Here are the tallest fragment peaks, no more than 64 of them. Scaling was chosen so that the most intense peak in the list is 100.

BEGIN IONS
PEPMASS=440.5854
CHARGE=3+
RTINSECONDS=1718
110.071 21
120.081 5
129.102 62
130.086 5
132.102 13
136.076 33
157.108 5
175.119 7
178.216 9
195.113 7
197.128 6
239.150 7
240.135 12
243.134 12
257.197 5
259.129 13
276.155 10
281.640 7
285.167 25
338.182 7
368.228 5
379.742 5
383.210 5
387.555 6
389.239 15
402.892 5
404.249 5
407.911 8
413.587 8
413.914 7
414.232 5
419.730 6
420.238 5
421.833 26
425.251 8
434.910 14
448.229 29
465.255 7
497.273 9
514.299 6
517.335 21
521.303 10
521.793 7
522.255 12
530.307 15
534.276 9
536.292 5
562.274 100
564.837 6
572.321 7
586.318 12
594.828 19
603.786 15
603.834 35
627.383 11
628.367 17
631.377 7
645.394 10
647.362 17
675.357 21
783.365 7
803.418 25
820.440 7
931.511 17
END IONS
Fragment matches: y1 132.102; y3 389.239; y4 517.335; y5 645.394; y6²⁺ 379.742; b2 285.167; b3 448.229; b4 562.274; b4²⁺ 281.640; b5 675.357; b5²⁺ 338.182; b6 803.418; b7 931.511; b8²⁺ 530.307; b9²⁺ 594.828; y2-H2O 243.134; y5-H2O 627.383; y5-NH3 628.367; b8-H2O²⁺ 521.303; b8-NH3²⁺ 521.793; b9-NH3²⁺ 586.318; a3 420.238; a4 534.276; a5 647.362; prec-NH3³⁺ 434.910; internal KK 257.197; internal QKKE 514.299; imm(Y) 136.076
Suggested sequence: RQYNIQKKEI [secure]
PTMs: none
Chemical formula: C58H98N18O17
Monoisotopic mass: 1318.7357 Da
Error: -1.0 ppm
Bond coverage: 8 of 9
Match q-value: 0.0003
Neutral mass: 1318.734 Da
Stretches of unproven order: R1-Q2

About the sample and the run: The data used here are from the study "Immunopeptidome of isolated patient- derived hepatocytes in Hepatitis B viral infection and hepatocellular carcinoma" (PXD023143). In terms of species, the sample is from Homo sapiens. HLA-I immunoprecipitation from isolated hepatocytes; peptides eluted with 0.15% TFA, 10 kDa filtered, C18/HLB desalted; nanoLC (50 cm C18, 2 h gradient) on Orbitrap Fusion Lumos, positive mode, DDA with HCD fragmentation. Experimental condition: extract: HLA-I bound peptides (immunoprecipitation). Keep in mind that nobody digested this sample with a protease before measuring it. Spectra from Orbitrap Fusion Lumos, fragmentation method HCD.